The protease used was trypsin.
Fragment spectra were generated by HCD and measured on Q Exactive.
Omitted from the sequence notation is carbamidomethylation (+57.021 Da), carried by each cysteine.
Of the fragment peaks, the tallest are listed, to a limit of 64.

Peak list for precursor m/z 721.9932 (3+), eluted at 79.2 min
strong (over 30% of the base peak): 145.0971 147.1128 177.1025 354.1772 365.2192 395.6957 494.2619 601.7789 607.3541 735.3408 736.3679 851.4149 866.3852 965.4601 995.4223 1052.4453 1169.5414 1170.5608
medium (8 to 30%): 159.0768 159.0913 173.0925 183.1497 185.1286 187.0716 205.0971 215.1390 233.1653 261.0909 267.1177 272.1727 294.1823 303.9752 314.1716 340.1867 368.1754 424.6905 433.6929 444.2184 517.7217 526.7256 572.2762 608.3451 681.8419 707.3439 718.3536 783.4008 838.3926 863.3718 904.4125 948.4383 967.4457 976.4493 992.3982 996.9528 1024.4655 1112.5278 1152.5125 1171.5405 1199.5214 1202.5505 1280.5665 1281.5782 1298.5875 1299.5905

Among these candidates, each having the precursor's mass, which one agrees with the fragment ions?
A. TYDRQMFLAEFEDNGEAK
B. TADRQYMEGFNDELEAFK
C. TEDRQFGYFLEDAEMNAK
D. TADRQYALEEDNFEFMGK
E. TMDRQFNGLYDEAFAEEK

TADRQYMEGFNDELEAFK, listed as B. b and y ions matched: 1 for A, 21 for B, 2 for C, 6 for D and 1 for E.

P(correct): 0.99
Labelled peaks: y1 (147.1128), y2 (294.1823), y3 (365.2192), y4 (494.2619), y5 (607.3541), y7 (851.4149), y8 (965.4601), y9 (1112.5278), y10 (1169.5414), y11 (1298.5875), b2 (173.0925), b4 (444.2184), b5 (572.2762), b6 (735.3408), b6++ (368.1754), b7 (866.3852), b7++ (433.6929), b8 (995.4223), b9 (1052.4453), b9++ (526.7256), b10 (1199.5214), y8-NH3 (948.4383), y10-NH3 (1152.5125), y11-H2O (1280.5665), y11-NH3 (1281.5782), b7-H2O++ (424.6905), b9-H2O++ (517.7217), a2 (145.0971), a6 (707.3439), a7 (838.3926), AD-CO internal (159.0768), GF-CO internal (177.1025), AD internal (187.0716), GF internal (205.0971), ME internal (261.0909), LEA internal (314.1716), y11 isotope (1299.5905)